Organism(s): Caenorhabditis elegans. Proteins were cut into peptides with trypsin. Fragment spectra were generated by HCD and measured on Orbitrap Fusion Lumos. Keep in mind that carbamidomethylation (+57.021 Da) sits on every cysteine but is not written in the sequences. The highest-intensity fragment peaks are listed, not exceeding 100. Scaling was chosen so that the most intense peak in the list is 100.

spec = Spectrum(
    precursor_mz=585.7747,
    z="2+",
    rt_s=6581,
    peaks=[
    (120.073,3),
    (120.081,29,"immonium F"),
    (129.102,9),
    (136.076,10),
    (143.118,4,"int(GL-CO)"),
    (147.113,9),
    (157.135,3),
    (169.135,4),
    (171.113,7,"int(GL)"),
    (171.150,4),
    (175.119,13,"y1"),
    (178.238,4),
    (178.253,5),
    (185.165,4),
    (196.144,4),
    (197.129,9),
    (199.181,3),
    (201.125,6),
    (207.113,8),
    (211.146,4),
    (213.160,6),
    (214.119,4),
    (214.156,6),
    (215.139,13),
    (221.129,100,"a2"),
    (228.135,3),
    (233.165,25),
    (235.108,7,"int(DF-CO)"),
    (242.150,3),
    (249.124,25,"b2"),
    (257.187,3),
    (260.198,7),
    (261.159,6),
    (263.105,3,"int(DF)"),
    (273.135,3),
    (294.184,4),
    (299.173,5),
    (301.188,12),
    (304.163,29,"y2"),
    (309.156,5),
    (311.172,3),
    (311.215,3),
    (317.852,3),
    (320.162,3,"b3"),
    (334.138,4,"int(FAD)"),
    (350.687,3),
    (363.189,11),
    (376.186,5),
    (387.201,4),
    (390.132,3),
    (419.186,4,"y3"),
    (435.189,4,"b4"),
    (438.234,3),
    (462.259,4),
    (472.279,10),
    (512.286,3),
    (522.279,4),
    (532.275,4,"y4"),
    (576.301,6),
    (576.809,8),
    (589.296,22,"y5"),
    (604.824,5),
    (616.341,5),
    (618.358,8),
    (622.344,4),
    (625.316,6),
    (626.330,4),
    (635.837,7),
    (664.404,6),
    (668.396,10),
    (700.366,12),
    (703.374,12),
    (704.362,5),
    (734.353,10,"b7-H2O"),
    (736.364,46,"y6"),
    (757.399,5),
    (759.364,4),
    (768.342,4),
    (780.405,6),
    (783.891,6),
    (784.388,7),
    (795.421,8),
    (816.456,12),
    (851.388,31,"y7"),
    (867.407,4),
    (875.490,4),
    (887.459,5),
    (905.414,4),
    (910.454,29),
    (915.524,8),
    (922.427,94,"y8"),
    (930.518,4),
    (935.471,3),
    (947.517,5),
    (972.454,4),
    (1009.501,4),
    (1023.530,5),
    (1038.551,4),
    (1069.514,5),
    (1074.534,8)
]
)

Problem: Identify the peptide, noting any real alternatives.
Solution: TFADFGLDER (high)

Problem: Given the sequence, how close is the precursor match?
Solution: The calculated m/z equals 585.7749; accordingly, the error equals -0.4 ppm.

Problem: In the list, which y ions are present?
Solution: y1, y2, y3, y4, y5, y6, y7 and y8.

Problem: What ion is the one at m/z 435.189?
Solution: The annotation at m/z 435.189 is b4, which stands for the first 4 residues (TFAD), charge 1+.

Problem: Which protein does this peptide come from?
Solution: RNA helicase (C24H12.4, O17157), residues 90 to 99.